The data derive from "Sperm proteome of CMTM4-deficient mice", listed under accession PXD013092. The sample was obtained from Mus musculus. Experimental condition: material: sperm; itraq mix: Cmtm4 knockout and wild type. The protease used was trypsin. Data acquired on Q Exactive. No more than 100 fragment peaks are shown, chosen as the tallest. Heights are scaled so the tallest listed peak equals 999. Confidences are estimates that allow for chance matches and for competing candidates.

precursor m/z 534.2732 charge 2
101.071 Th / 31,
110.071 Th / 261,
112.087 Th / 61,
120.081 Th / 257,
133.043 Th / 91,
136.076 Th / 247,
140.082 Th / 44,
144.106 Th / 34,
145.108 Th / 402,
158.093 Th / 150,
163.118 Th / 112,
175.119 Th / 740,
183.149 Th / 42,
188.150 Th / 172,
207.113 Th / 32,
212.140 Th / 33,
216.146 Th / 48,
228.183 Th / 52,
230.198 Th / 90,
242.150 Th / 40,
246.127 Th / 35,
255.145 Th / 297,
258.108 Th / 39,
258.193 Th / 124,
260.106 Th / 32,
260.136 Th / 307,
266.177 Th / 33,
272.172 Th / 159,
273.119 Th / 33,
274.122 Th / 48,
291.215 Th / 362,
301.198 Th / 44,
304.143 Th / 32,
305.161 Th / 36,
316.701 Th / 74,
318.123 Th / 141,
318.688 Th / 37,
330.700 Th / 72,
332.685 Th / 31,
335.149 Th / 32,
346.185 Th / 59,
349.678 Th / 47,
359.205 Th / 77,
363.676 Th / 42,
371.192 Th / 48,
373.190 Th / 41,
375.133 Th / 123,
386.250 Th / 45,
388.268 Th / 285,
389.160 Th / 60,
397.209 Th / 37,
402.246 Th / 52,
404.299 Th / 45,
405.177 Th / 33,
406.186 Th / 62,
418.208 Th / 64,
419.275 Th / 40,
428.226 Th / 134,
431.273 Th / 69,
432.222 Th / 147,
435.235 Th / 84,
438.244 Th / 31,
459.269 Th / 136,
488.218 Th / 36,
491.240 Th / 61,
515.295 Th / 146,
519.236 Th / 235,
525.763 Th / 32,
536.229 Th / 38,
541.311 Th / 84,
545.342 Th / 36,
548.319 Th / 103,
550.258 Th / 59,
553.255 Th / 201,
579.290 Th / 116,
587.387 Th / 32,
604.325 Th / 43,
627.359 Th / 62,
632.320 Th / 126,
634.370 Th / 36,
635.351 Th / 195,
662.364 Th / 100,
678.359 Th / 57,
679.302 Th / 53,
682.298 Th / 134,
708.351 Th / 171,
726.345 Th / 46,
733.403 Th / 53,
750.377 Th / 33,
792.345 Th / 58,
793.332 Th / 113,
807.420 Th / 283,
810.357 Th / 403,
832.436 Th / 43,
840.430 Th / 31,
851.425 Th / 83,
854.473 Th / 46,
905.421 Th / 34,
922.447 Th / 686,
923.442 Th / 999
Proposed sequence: [iTRAQ4plex]-LQEFAC[Carbamidomethyl]R
Certainty: almost certain, 99%
Other candidates: n/a
Mods: an iTRAQ 4-plex tag on the N-terminus and carbamidomethylation on C6
Chemical formula: C43[13C]3H74N13[15N]O13S
Monoisotopic mass: 1066.5351 Da
Intensity explained: 31%
Cleavages seen: 6 of 6
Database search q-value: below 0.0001
Source protein: Alpha-mannosidase 2C1 (Man2c1, Q91W89)
Position in protein: 316-322
Measured neutral mass: 1066.532 Da
Order taken from the database: none
Peak annotations: 101.071 -> imm Q, 112.087 -> imm R-17, 120.081 -> imm F, 133.043 -> imm C(cam), 145.108 -> tag ion, 158.093 -> y1-17, 175.119 -> y1, 230.198 -> a1, 258.193 -> b1, 318.123 -> y2-17, 335.149 -> y2, 386.250 -> b2, 389.160 -> y3-17, 405.177 -> QEF internal, 406.186 -> y3, 515.295 -> b3, 525.763 -> parent-17^2, 536.229 -> y4-17, 553.255 -> y4, 634.370 -> a4, 662.364 -> b4, 682.298 -> y5, 733.403 -> b5, 792.345 -> y6-18, 793.332 -> y6-17, 810.357 -> y6